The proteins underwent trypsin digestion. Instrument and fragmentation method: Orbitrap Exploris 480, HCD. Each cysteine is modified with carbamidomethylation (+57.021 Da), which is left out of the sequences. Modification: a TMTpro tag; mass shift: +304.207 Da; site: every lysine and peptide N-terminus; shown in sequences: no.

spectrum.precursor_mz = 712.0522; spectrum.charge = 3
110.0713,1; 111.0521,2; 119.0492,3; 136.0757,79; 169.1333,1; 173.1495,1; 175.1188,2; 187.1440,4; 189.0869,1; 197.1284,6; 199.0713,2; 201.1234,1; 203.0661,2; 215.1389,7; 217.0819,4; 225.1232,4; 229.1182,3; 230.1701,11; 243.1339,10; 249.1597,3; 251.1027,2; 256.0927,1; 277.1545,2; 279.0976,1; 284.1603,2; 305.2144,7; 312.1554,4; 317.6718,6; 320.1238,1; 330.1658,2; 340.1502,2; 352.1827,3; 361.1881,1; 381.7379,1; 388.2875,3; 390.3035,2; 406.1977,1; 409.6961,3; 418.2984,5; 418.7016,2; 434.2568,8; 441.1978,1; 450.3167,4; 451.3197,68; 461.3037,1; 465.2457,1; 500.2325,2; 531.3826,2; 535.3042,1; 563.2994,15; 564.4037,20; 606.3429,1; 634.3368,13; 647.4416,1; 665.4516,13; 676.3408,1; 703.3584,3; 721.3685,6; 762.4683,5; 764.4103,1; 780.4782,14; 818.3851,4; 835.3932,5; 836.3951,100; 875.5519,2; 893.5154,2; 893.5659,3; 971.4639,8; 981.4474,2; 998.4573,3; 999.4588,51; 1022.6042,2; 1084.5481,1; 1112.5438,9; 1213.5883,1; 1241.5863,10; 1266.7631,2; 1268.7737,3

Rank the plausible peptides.
EEASDYLELDTIK (confidence 0.99)

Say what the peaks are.
451.3197 -> y1 | 564.4037 -> y2 | 665.4516 -> y3 | 780.4782 -> y4 | 893.5659 -> y5 | 1022.6042 -> y6 | 434.2568 -> b1 | 563.2994 -> b2 | 634.3368 -> b3 | 721.3685 -> b4 | 836.3951 -> b5 | 999.4588 -> b6 | 1112.5438 -> b7 | 1241.5863 -> b8 | 647.4416 -> y3-H2O | 762.4683 -> y4-H2O | 381.7379 -> y4-H2O(2+) | 875.5519 -> y5-H2O | 703.3584 -> b4-H2O | 818.3851 -> b5-H2O | 981.4474 -> b6-H2O | 535.3042 -> a2 | 606.3429 -> a3 | 971.4639 -> a6 | 1084.5481 -> a7 | 1213.5883 -> a8 | 187.1440 -> internal-TI-CO | 189.0869 -> internal-DT-CO | 197.1284 -> internal-TI-H2O | 199.0713 -> internal-DT-H2O | 201.1234 -> internal-LD-CO | 203.0661 -> internal-SD | 215.1389 -> internal-TI | 217.0819 -> internal-DT | 225.1232 -> internal-LE-H2O | 229.1182 -> internal-LD | 243.1339 -> internal-LE | 249.1597 -> internal-YL-CO | 251.1027 -> internal-DY-CO | 277.1545 -> internal-YL | 279.0976 -> internal-DY | 312.1554 -> internal-LDT-H2O | 330.1658 -> internal-LDT | 406.1977 -> internal-YLE | 136.0757 -> Imm-Y | 305.2144 -> whole tag

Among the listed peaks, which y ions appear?
y1, y2, y3, y4, y5 and y6.

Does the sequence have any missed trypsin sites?
Missed sites: 0.

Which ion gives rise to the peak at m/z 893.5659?
The peak at m/z 893.5659 is the ion y5, which here means the last 5 residues (LDTIK), charge 1+.